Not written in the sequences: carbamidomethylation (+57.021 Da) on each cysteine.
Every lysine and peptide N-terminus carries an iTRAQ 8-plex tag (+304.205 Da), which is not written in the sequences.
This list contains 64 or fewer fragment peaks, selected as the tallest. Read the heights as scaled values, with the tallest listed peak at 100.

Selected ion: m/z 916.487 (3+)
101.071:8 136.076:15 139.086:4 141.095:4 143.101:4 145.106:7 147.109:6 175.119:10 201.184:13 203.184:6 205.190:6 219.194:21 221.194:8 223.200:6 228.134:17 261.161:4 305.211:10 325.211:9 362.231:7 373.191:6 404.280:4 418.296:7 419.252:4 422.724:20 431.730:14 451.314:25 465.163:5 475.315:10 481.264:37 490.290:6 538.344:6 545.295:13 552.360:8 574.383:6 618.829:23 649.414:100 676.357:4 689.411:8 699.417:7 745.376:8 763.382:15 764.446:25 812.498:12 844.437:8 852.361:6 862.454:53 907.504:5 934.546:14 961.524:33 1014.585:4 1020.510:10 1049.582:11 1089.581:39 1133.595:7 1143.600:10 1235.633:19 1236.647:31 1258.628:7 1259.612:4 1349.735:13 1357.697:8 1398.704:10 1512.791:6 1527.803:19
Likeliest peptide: NAEGSVVQFLYGEDGLDPTK (prob. 99%)
PTMs: only the fixed ones
Explained intensity: 57%
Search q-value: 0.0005
Protein: DNA-directed RNA polymerase (PTTT1_LOCUS30095, A0A8J9SYY4)
Location: 172-191
Residues whose order the peaks leave open: E3-G4, G12-E13, G15-L16
Peaks accounted for:
mz,ion
451.314,y(1)
552.360,y(2)
649.414,y(3)
325.211,y(3)^2
764.446,y(4)
934.546,y(6)
1049.582,y(7)
1235.633,y(9)
1398.704,y(10)
419.252,b(1)
490.290,b(2)
676.357,b(4)
763.382,b(5)
862.454,b(6)
961.524,b(7)
1089.581,b(8)
1236.647,b(9)
1349.735,b(10)
1512.791,b(11)
745.376,b(5)-18
844.437,b(6)-18
228.134,internal-VQ
101.071,immonium Q
136.076,immonium Y
305.211,whole tag

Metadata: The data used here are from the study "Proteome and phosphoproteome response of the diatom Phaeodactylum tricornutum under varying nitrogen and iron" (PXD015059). Sample origin: Phaeodactylum tricornutum. Sample details: material: cells. Peptides were generated by digestion with trypsin. Data were collected on LTQ Orbitrap Velos.